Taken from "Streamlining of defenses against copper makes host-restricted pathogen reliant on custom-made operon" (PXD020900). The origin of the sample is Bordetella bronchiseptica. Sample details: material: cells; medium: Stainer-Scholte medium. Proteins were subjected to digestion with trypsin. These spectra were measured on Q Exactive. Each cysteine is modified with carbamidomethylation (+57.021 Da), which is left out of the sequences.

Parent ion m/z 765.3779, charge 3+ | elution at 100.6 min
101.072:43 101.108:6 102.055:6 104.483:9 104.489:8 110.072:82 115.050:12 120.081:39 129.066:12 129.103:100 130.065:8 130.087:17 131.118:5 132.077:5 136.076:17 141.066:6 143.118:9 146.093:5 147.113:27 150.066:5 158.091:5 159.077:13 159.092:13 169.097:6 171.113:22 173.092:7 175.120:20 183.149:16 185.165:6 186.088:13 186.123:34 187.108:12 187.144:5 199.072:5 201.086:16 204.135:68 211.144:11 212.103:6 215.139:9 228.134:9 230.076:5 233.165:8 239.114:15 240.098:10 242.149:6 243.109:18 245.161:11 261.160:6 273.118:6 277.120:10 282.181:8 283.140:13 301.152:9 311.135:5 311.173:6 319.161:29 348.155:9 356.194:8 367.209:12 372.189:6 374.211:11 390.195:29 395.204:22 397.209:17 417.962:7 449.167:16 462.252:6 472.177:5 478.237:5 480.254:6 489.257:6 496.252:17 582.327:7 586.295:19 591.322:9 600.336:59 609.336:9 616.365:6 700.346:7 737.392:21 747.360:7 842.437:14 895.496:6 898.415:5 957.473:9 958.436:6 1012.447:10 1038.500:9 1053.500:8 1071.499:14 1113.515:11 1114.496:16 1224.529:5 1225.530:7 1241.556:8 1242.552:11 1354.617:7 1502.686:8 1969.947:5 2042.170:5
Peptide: TGVHTLQWDGKNDGGQPLADGK [99%]
Modifications: none
Molecular formula: C98H152N30O34
Monoisotopic mass: 2293.1087 Da
Share of listed intensity explained: 57%
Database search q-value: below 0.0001
Order not shown by the fragments: T1-G2, V3-H4, W8-D9, G10-K11, G14-Q16, P17-L18
Matched peaks:
- 101.072: imm Q
- 101.108: imm K
- 110.072: imm H
- 129.103: y1-H2O
- 130.087: y1-NH3
- 141.066: b2-H2O
- 147.113: y1
- 159.077: b2
- 159.092: imm W
- 186.123: y2-H2O
- 187.108: y2-NH3
- 204.135: y2
- 230.076: internal-DGG
- 243.109: internal-GGQ
- 282.181: internal-PLA
- 283.140: internal-GQP
- 301.152: y3-H2O
- 319.161: y3
- 367.209: a4
- 372.189: y4-H2O
- 390.195: y4
- 395.204: b4
- 397.209: internal-PLAD
- 478.237: b5-H2O
- 480.254: internal-HTLQ
- 496.252: b5
- 582.327: y6-H2O
- 591.322: b6-H2O
- 600.336: y6
- 609.336: b6
- 737.392: b7
- 842.437: y9
- 957.473: y10
- 1038.500: b9
- 1053.500: y11-H2O
- 1071.499: y11
- 1354.617: y14-NH3